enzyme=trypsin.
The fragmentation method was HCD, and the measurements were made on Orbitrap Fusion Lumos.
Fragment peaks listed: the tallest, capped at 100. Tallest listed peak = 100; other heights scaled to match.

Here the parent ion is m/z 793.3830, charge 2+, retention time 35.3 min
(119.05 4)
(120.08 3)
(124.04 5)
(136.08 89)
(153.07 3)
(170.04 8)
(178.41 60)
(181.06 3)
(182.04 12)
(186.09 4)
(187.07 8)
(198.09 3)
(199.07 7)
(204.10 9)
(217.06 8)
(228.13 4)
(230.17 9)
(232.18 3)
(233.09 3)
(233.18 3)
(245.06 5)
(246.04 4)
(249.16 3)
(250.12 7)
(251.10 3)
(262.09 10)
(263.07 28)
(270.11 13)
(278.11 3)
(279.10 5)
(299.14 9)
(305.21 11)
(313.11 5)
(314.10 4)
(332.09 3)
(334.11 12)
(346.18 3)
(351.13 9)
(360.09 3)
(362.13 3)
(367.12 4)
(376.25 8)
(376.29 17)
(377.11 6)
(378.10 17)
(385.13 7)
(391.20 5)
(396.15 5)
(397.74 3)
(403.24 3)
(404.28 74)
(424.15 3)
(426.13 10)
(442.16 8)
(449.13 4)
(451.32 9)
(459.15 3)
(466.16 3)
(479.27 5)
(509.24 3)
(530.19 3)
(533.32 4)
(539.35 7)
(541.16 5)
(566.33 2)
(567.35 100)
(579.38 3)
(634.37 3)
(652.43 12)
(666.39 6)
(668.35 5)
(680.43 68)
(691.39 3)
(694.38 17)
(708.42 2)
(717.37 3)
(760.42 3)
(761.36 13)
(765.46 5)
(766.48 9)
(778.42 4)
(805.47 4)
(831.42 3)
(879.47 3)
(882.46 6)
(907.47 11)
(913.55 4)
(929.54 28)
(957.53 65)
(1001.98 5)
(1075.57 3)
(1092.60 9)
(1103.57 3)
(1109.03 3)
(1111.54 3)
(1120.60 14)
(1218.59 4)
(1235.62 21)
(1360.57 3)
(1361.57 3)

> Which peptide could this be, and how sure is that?
(tmtpro)-VYINYYDM(ox)NA
Probability: 0.99

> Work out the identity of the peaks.
136.08 imm(Y) | 186.09 y2-18 | 187.07 y2-17 | 204.10 y2 | 228.13 internal IN | 250.12 internal NY-28 | 251.10 internal YD-28 | 262.09 internal M(ox)N | 263.07 internal DM(ox) | 278.11 internal NY | 279.10 internal YD | 305.21 tag ion | 334.11 y3-17 | 351.13 y3 | 376.29 a1 | 377.11 internal DM(ox)N | 391.20 internal YIN | 404.28 b1 | 426.13 internal YDM(ox) | 442.16 internal YYD | 449.13 y4-17 | 466.16 y4 | 539.35 a2 | 567.35 b2 | 652.43 a3 | 680.43 b3 | 929.54 a5 | 957.53 b5 | 1092.60 a6 | 1103.57 b6-17 | 1120.60 b6 | 1218.59 b7-17 | 1235.62 b7

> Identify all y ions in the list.
y2, y3 and y4.

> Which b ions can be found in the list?
b1, b2, b3, b5, b6 and b7.